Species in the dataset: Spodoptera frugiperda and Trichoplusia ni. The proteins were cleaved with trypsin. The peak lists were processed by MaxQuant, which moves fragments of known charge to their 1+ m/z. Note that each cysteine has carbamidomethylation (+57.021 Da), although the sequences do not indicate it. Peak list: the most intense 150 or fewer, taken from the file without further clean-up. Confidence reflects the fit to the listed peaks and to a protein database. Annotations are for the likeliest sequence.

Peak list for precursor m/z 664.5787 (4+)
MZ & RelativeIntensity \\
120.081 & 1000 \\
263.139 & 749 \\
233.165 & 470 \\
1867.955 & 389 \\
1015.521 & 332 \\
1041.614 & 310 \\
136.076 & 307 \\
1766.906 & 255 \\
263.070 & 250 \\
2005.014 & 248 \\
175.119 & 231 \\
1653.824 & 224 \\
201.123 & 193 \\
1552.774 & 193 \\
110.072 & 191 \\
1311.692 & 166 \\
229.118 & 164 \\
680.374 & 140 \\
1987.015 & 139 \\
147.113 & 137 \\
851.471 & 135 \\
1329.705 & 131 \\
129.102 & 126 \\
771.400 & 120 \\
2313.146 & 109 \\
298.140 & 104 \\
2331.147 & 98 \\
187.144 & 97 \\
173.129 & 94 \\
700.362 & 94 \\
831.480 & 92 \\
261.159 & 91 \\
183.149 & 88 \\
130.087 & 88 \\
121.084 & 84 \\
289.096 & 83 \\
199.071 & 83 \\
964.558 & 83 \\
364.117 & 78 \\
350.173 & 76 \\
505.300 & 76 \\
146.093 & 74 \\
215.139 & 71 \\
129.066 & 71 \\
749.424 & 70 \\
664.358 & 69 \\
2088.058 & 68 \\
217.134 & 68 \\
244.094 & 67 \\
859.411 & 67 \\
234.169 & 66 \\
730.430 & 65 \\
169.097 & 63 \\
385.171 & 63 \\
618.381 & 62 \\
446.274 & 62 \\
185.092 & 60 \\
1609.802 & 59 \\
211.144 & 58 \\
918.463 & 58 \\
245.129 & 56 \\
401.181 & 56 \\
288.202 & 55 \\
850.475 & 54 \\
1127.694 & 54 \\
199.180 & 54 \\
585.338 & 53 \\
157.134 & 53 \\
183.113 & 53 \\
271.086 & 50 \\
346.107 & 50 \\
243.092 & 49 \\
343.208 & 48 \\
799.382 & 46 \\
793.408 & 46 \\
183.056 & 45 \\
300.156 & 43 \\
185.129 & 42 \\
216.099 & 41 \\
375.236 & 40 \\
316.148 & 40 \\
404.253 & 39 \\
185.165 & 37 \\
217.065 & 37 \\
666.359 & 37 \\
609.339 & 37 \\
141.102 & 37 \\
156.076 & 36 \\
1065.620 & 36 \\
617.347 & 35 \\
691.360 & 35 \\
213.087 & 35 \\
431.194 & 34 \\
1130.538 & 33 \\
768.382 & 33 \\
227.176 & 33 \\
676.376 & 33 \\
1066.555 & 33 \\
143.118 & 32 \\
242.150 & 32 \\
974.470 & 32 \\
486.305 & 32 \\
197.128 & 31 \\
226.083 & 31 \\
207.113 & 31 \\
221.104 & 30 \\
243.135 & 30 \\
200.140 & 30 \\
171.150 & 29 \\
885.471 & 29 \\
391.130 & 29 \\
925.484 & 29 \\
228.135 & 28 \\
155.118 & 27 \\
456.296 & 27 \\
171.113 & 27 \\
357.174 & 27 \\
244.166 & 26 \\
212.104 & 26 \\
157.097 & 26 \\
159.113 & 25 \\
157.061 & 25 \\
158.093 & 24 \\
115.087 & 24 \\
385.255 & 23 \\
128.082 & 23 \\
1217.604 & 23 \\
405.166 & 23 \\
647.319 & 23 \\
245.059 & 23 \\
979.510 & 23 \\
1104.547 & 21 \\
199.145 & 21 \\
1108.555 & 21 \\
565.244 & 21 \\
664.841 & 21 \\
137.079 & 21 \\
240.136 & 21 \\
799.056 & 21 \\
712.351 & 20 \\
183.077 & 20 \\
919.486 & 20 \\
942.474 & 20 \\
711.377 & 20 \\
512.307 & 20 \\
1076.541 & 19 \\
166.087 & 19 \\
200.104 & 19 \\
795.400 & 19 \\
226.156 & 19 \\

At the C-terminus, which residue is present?
It is arginine (R).

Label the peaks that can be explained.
{"110.072": "immonium H", "120.081": "immonium F", "121.084": "immonium F isotope", "136.076": "immonium Y", "137.079": "immonium Y isotope", "158.093": "y1-NH3", "175.119": "y1", "233.165": "a2", "234.169": "a2 isotope", "261.159": "b2", "288.202": "y2", "357.174": "int. INE", "375.236": "y3", "391.130": "int. NEM[Oxidation]", "401.181": "int. RDE", "446.274": "y4", "609.339": "y5", "680.374": "y6", "768.382": "y13-NH3^2", "795.400": "y7", "799.056": "y20^3", "925.484": "y16-H2O^2", "942.474": "y8", "1552.774": "y13", "1653.824": "y14", "1766.906": "y15", "1867.955": "y16", "1987.015": "y17-H2O", "2005.014": "y17", "2088.058": "y18-CH4SO", "2331.147": "y20-CH4SO"}

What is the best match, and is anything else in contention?
  FINEM[Oxidation]HTITPLRDEFDAYASIR [0.98]